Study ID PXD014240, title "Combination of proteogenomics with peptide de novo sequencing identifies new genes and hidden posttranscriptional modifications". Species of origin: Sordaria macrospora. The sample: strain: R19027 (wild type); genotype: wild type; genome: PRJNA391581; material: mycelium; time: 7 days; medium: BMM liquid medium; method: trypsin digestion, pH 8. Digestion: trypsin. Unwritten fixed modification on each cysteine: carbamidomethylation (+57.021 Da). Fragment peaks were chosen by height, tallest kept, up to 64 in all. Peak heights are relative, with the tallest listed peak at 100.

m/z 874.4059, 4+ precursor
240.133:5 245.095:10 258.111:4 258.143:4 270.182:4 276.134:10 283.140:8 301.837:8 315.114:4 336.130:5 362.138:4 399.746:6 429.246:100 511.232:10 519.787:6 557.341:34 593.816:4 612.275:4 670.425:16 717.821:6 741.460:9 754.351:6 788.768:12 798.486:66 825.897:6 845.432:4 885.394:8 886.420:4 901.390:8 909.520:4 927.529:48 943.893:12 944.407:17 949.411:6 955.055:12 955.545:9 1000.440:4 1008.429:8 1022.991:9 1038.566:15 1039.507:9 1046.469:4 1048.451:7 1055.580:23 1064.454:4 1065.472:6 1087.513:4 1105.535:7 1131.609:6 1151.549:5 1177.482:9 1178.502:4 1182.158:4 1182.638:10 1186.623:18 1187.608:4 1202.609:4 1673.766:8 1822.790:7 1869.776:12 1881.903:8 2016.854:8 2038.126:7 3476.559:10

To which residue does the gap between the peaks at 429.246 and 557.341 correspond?
The match is lysine (K): gap 128.095, residue mass 128.095.

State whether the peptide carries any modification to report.
Yes, it bears oxidation on M1.

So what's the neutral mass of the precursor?
Taking the proton mass 1.00728 off the m/z and then multiplying by 4 gives 3493.594 Da.

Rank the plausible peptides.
{"M[Oxidation]PGPCVTAAYEKEYGTDFFQMQEGAIKPGQK": "99%"}

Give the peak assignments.
b(2)	245.095
y(2)-17	258.143
internal FQ	276.134
internal PGQ	283.140
internal GPC	315.114
y(8)^2	399.746
y(4)	429.246
internal PGPCV	511.232
y(10)-17^2	519.787
y(5)	557.341
y(11)^2	593.816
y(6)	670.425
y(7)	741.460
y(8)	798.486
b(9)	901.390
y(9)-18	909.520
y(9)	927.529
b(17)^2	943.893
b(18)-18^2	1008.429
y(18)^2	1022.991
y(10)-17	1038.566
y(10)	1055.580
b(10)	1064.454
y(19)^2	1087.513
y(20)^2	1151.549
y(11)	1186.623
b(17)-64	1822.790
b(17)-17	1869.776
y(17)	1881.903
b(18)-17	2016.854